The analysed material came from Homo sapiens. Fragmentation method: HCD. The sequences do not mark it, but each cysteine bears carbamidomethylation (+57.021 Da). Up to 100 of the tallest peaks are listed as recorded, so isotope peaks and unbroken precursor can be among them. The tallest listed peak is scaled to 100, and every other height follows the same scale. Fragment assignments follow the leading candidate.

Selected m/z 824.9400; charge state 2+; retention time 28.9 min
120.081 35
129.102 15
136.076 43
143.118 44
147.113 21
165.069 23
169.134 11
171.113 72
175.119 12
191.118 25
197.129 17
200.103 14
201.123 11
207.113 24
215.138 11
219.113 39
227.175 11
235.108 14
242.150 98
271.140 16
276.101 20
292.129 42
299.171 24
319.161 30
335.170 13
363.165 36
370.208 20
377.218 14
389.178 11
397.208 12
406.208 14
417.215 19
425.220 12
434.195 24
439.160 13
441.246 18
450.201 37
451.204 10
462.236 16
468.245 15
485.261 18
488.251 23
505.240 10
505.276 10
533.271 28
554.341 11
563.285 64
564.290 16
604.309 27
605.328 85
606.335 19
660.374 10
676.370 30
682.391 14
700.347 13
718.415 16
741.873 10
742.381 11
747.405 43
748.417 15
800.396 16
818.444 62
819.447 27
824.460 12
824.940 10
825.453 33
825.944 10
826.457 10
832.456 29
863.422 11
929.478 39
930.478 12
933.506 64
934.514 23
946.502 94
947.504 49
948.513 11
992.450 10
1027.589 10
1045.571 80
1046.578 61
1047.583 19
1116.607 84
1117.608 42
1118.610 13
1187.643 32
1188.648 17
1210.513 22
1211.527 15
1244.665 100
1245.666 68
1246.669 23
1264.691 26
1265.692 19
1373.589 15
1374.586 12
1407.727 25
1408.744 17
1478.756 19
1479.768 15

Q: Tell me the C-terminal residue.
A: K (lysine).

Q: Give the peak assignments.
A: y1 +K 147.11 | y3 +GD 319.16 | y4 +M 450.20 | y5 +L 563.29 | y6 +I 676.37 | y7 +A 747.41 | y8 +A 818.44 | y9 +Q 946.50 | y10 +V 1045.57 | y11 +A 1116.61 | y12 +A 1187.64 | y13 +G 1244.67 | y14 +Y 1407.73 | y15 +A 1478.76 | b2 +AV 171.11 | b3 +A 242.15 | b5 +YG 462.24 | b6 +A 533.27 | b7 +A 604.31 | y1-H2O 129.10 | y9-NH3 929.48 | a2 143.12 | a6 505.28 | parent²⁺ 824.94 | int. QA 200.10 | int. AY-CO 207.11 | int. IL 227.18 | int. AY 235.11 | int. QAA 271.14 | int. AYG 292.13 | int. AVQ 299.17 | int. AYGA 363.17 | int. AAVQ 370.21 | Y immonium 136.08 | y4 iso1 451.20 | y5 iso1 564.29 | y8 iso1 819.45 | y9-NH3 iso1 930.48 | y9 iso1 947.50 | y9 iso2 948.51 | y10 iso1 1046.58 | y10 iso2 1047.58 | y11 iso1 1117.61 | y11 iso2 1118.61 | y12 iso1 1188.65 | y13 iso1 1245.67 | y13 iso2 1246.67 | y15 iso1 1479.77

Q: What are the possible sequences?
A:
- AVAYGAAVQAAILMGDK, probability 0.99

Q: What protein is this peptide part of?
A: Heat shock 70 kDa protein 1-like (HSPA1L, P34931), residues 370 to 386; the same sequence is also encoded elsewhere (other genes: 2).

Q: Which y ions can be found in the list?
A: y1, y3, y4, y5, y6, y7, y8, y9, y10, y11, y12, y13, y14 and y15.

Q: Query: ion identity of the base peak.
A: At m/z 1244.665: y13, corresponding to the last 13 residues (GAAVQAAILMGDK), charge 1+.

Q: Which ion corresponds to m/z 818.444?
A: m/z: 818.444 | Ion: y8 | Description: the last 8 residues (AAILMGDK), charge 1+